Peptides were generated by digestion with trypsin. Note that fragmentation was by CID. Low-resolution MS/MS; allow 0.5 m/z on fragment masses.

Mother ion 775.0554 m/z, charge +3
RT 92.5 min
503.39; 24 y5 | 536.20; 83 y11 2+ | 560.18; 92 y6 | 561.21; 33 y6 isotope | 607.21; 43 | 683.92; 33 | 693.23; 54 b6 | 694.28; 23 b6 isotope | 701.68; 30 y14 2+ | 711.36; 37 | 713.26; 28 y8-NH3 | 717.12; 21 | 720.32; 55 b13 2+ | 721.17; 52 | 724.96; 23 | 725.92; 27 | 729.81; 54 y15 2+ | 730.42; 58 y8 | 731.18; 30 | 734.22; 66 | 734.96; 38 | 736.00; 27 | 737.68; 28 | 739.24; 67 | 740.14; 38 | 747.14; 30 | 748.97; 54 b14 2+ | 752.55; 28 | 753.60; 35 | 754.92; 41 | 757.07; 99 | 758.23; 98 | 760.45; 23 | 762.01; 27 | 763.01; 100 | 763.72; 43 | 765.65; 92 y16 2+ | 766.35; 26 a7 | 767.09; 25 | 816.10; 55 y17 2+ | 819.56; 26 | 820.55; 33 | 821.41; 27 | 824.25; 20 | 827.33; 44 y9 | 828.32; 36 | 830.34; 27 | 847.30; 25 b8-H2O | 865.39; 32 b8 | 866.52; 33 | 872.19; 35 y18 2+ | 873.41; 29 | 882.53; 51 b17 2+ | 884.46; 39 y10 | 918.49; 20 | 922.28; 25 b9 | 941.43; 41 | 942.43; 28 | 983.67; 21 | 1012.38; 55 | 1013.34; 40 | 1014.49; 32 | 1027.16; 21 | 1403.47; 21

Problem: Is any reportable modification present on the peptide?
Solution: Modifications to report: none.

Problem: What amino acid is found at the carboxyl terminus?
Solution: That is arginine (R).

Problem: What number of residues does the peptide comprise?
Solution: It has 23 residues.

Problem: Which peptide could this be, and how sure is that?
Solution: FAFVDLTAGPFSWGPAVGGDGVR
Probability correct: 0.99

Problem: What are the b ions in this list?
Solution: b6, b8, b9, b13, b14 and b17.

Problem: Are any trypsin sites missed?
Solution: Count: 0.